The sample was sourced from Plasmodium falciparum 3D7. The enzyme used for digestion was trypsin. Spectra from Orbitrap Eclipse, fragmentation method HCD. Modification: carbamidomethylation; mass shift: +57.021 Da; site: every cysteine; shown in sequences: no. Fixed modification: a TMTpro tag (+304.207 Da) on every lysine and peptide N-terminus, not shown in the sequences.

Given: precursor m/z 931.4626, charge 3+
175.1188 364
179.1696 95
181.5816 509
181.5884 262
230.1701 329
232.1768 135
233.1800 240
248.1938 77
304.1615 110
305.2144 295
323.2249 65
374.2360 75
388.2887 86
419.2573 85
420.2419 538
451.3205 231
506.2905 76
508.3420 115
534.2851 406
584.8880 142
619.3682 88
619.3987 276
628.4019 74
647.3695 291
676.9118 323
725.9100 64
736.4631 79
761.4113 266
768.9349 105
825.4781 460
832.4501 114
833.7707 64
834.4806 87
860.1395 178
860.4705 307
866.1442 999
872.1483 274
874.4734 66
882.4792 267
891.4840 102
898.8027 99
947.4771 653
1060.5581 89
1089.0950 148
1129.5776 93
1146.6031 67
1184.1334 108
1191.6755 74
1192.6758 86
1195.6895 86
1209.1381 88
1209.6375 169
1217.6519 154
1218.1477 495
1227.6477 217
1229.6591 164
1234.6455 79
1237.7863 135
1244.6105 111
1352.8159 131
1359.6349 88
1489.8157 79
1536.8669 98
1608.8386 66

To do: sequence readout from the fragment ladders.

Precursor record: m/z 931.4626 | charge 3+ | neutral mass 2791.366 Da.

Start at 19.018 (water plus a proton) and follow the y series from the C-terminus:
y1 175.1188: +156.1010 = R
y2 304.1615: +129.0427 = E
y3 736.4631: +432.3016 = K(+304.21)
Difference between MH+ and the last y ion: 2055.91 = residues not identified by this step

The b ions, taken from the N-terminus, build up from a proton (1.007):
b1 420.2419: +419.2346 = D with the terminal +304.21
b2 534.2851: +114.0432 = N
b3 647.3695: +113.0844 = L/I
b4 761.4113: +114.0418 = N
b5 832.4501: +71.0388 = A
b6 947.4771: +115.0270 = D
b7 1060.5581: +113.0810 = L/I

From b 1060.5581, y 736.4631 and the neutral mass: 996.36 = residues not identified by this step

These steps get as far as DNLNADL<gap 996.36>KER, leaving the gaps open. Any L could be I.

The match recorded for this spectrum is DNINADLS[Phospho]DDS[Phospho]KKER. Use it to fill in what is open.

996.36 = S[Phospho]DDS[Phospho]K[TMTpro] (calculated 996.353)
The whole peptide comes to 2791.361 Da, against 2791.366 measured.

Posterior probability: 99%
Fragment ions:
947.4771 b(6)
420.2419 b(1)
534.2851 b(2)
175.1188 y(1)
676.9118 y(6)-H3PO4(2+)
305.2144 intact tag
647.3695 b(3)
619.3987 y(5)-H3PO4(2+)
761.4113 b(4)
584.8880 y(4)(2+)
1237.7863 y(5)-H3PO4
1352.8159 y(6)-H3PO4
832.4501 b(5)
1244.6105 b(9)-H3PO4
304.1615 y(2)
898.8027 parent-H3PO4(3+)
1129.5776 b(8)-H3PO4
1060.5581 b(7)
619.3682 a(3)
1359.6349 b(10)-H3PO4
736.4631 y(3)
506.2905 a(2)
874.4734 y(9)-H3PO4(2+)